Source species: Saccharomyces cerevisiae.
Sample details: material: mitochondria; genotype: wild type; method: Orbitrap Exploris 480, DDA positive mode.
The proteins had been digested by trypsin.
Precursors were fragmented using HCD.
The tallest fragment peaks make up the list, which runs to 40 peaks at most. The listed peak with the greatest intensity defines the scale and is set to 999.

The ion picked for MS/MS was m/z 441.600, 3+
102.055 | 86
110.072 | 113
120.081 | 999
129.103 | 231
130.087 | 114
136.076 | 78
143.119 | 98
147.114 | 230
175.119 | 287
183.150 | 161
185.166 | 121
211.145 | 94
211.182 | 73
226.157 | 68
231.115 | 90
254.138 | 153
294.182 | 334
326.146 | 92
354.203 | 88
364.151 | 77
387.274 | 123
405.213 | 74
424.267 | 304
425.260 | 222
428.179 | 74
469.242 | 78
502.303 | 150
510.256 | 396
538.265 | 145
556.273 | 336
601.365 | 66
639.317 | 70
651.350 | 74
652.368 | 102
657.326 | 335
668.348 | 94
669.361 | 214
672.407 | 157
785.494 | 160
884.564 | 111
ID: ISTHVIAVDVLR - 0.99
Modified residues: none
Formula: C59H103N17O17
Cleavages seen: 7 of 11
Neutral mass: 1321.778 Da
Marked peaks:
175.119	y1 +R
387.274	y3 +VL
502.303	y4 +D
601.365	y5 +V
672.407	y6 +A
785.494	y7 +I
884.564	y8 +V
110.072	imm(H)